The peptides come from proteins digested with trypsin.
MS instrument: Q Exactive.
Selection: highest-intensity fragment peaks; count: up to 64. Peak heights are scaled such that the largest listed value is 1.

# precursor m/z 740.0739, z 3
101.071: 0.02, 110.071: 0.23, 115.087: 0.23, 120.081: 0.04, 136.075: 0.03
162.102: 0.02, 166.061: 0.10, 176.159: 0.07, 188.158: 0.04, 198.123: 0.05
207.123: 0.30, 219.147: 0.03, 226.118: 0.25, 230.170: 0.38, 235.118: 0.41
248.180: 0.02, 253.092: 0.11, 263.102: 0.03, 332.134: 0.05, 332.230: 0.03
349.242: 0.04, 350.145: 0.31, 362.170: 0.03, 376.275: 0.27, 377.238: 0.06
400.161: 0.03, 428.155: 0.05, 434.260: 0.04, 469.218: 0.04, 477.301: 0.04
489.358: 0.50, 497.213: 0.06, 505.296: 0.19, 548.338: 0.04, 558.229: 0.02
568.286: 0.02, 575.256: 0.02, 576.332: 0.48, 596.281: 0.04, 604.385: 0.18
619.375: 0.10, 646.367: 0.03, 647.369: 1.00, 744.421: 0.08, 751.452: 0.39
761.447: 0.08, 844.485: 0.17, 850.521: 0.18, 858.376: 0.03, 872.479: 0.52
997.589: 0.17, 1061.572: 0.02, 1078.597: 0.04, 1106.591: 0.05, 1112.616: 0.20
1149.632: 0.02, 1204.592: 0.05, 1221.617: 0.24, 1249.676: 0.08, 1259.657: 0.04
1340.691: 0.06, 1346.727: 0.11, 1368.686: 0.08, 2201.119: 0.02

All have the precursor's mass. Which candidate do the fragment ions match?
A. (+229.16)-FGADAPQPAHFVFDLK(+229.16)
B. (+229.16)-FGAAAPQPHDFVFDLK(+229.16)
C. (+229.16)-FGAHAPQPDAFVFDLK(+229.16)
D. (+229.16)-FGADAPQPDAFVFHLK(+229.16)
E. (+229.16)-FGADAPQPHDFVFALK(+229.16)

Chosen: B ((+229.16)-FGAAAPQPHDFVFDLK(+229.16)).

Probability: 99%
Fragment annotation:
b5 647.37
b7 872.48
y2 489.36
b4 576.33
PH internal 235.12
y4 751.45
whole tag 230.17
PHD internal 350.15
PH-CO internal 207.12
y1 376.28
PQ internal 226.12
b10 1221.62
immonium H 110.07
y7 1112.62
b3 505.30
y3 604.39
y5 850.52
y6 997.59
a7 844.49
HD internal 253.09
y9 1346.73
a5 619.38
y8 1249.68
b11 1368.69
b6 744.42
b1 377.24
PHDF internal 497.21
a11 1340.69
PQ-CO internal 198.12
b10-NH3 1204.59
b9 1106.59
a3 477.30
a1 349.24
a9 1078.60
b2 434.26
a4 548.34
immonium F 120.08
PHDFV internal 596.28
DF internal 263.10
HDF internal 400.16
DFV internal 362.17
PQPHD internal 575.26
immonium Q 101.07